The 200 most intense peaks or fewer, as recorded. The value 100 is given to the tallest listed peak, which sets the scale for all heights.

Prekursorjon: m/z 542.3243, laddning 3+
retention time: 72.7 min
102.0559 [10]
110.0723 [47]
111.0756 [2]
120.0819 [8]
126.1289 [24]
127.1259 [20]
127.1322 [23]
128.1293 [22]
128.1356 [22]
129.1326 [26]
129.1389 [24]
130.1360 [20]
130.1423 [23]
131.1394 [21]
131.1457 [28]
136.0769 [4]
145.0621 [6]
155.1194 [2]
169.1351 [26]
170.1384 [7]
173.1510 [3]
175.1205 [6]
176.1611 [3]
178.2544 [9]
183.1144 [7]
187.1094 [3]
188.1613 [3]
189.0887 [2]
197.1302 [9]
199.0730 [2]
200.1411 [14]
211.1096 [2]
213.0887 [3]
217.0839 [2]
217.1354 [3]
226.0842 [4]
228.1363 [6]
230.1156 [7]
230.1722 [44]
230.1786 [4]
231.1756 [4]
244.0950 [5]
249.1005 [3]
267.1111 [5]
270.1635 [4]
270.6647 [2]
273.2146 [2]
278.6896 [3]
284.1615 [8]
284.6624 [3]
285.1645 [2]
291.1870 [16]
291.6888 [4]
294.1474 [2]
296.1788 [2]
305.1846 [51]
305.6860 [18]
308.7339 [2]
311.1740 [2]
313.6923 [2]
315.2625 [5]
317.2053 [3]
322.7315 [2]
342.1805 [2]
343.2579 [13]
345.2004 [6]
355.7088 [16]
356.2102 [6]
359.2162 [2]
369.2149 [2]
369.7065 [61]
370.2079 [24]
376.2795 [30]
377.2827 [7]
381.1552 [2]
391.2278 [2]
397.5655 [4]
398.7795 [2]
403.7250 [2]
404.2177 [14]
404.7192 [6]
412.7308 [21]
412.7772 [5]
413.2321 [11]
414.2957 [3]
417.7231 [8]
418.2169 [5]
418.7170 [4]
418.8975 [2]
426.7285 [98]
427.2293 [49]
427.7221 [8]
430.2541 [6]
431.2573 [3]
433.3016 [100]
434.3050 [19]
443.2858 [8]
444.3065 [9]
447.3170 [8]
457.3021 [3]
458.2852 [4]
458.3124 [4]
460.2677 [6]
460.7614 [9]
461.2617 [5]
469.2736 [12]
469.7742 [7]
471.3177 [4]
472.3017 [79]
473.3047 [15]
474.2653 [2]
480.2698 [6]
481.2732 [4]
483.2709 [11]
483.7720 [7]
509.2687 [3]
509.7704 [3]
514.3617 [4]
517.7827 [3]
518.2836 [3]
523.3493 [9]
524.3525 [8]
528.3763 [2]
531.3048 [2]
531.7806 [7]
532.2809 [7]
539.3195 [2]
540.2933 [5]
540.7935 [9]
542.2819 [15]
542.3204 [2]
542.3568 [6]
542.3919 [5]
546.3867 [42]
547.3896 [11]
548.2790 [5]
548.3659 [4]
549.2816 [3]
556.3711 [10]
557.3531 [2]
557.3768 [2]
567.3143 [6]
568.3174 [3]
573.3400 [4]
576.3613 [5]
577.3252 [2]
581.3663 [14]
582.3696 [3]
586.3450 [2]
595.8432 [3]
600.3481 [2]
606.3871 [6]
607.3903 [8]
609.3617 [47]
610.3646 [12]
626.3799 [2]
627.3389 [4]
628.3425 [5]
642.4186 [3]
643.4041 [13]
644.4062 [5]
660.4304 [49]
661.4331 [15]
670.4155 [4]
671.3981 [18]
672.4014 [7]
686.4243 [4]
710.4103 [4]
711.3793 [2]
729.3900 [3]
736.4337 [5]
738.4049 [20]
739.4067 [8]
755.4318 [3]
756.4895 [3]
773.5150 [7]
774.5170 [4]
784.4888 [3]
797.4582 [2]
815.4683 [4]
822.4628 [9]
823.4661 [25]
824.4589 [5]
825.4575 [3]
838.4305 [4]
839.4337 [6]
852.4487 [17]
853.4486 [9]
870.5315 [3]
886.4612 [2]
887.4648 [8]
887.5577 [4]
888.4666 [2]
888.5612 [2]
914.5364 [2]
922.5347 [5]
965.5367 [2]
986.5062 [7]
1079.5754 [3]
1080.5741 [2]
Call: [+229.1629]-LEHENINIGK[+229.1629] (99%)
PTMs: a TMT 6/10/11-plex tag on the N-terminus and a TMT 6/10/11-plex tag on K10
Calculated monoisotopic mass: 1623.9350 Da
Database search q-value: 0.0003
From protein: Large ribosomal subunit protein uL2 (rplB, B8G1W9)
Protein's organism: Desulfitobacterium hafniense
Order not shown by the fragments: none
Peak labels: y1 376.2795, y2 433.3016, y3 546.3867, y4 660.4304, y5 773.5150, y6 887.5577, b1 343.2579, b2 472.3017, b3 609.3617, b3^2 305.1846, b4 738.4049, b4^2 369.7065, b5 852.4487, b5^2 426.7285, b6 965.5367, b6^2 483.2709, b7 1079.5754, b7^2 540.2933, y3-H2O 528.3763, y4-H2O 642.4186, y4-NH3 643.4041, y5-NH3 756.4895, y6-NH3 870.5315, b3-H2O^2 296.1788, b5-H2O^2 417.7231, b5-NH3^2 418.2169, b6-H2O^2 474.2653, b7-NH3^2 531.7806, a1 315.2625, a2 444.3065, a3 581.3663, a4 710.4103, a5 824.4589, parent^3 542.3204, int(NI-CO) 200.1411, int(EN-H2O) 226.0842, int(NI) 228.1363, int(EN) 244.0950, int(EH-H2O) 249.1005, int(EH) 267.1111, int(NIN) 342.1805, int(HEN) 381.1552, imm. E 102.0559, imm. H 110.0723, whole tag 230.1722, reporter ion 126.1289, reporter ion 127.1259, reporter ion 127.1322, reporter ion 128.1293, reporter ion 128.1356, reporter ion 129.1326, reporter ion 129.1389, reporter ion 130.1360, reporter ion 130.1423, reporter ion 131.1394, reporter ion 131.1457, imm. H 13C 111.0756, whole tag 13C 231.1756, b3^2 13C 305.6860, b4^2 13C 370.2079, y1 13C 377.2827, b5-NH3^2 13C 418.7170, b5^2 13C 427.2293, y2 13C 434.3050, b2 13C 473.3047, b6^2 13C 483.7720, b7-NH3^2 13C 532.2809, y3 13C 547.3896, a3 13C 582.3696, b3 13C 610.3646, y4-NH3 13C 644.4062, y4 13C 661.4331, b4 13C 739.4067, y5 13C 774.5170, a5 13C 825.4575, b5 13C 853.4486, y6 13C 888.5612, b7 13C 1080.5741

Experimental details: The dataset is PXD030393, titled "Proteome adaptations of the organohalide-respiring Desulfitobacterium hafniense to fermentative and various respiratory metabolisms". Sample source (organism): Desulfitobacterium hafniense DCB-2. The sample: strain: DCB-2; material: cells; extract: OFF-Gel peptide fraction; fraction: 05. For digestion, trypsin was used. Instrument and fragmentation method: Orbitrap Fusion Lumos, HCD.